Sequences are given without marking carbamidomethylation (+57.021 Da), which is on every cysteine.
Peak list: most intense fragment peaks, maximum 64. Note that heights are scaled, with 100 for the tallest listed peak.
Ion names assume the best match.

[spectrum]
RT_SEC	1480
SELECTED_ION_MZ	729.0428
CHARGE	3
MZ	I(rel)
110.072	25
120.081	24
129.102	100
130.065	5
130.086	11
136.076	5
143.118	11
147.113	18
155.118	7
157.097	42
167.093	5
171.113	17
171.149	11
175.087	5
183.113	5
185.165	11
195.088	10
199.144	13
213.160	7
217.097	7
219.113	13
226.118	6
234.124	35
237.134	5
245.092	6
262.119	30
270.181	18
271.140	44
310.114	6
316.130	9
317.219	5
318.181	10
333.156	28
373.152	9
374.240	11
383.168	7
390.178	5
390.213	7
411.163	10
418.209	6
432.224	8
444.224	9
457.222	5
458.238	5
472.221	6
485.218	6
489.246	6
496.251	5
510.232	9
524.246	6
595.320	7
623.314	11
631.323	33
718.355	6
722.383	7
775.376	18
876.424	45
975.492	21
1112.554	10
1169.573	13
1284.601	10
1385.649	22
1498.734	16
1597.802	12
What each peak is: {"147.113": "y1 +K", "317.219": "y3 +GI", "374.240": "y4 +G", "631.323": "y6 +PC", "718.355": "y7 +S", "775.376": "y8 +G", "876.424": "y9 +T", "975.492": "y10 +V", "1112.554": "y11 +H", "1169.573": "y12 +G", "1284.601": "y13 +D", "1385.649": "y14 +T", "1498.734": "y15 +I", "1597.802": "y16 +V", "157.097": "b2 +GV", "271.140": "b3 +N", "418.209": "b4 +F", "489.246": "b5 +A", "130.086": "y1-NH3", "472.221": "b5-NH3", "129.102": "a2", "390.213": "a4", "143.118": "AV-CO internal", "167.093": "GH-CO internal", "171.113": "AV internal", "171.149": "VV-CO internal", "185.165": "VI-CO internal", "195.088": "GH internal", "199.144": "VV internal", "213.160": "VI internal", "219.113": "FA internal", "234.124": "NF-CO internal", "237.134": "HV internal", "262.119": "NF internal", "270.181": "AVV internal", "310.114": "DGH internal", "318.181": "FAV internal", "333.156": "NFA internal", "411.163": "TDGH internal", "432.224": "VNFA internal", "485.218": "PCGGI internal", "110.072": "imm(H)", "120.081": "imm(F)"}
Rank 1: GVNFAVVITDGHVTGSPCGGIK (0.99)
Mods: only the fixed ones
Molecular formula: C95H153N27O30S
Intensity explained: 85%
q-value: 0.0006
Protein match: Collagen alpha-2(VI) chain (COL6A2, A0A9L0T114)
Organism: Equus caballus
Neutral mass: 2184.107 Da
Stretches of unproven order: G1-V2, P17-C18, G20-I21

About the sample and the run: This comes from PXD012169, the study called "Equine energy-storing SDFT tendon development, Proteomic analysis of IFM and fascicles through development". Sample origin: Equus caballus. The sample: material: superficial digital flexor tendon interfascicular matrix; time: 1-2 years. Peptides were generated by digestion with trypsin. Which instrument? Q Exactive.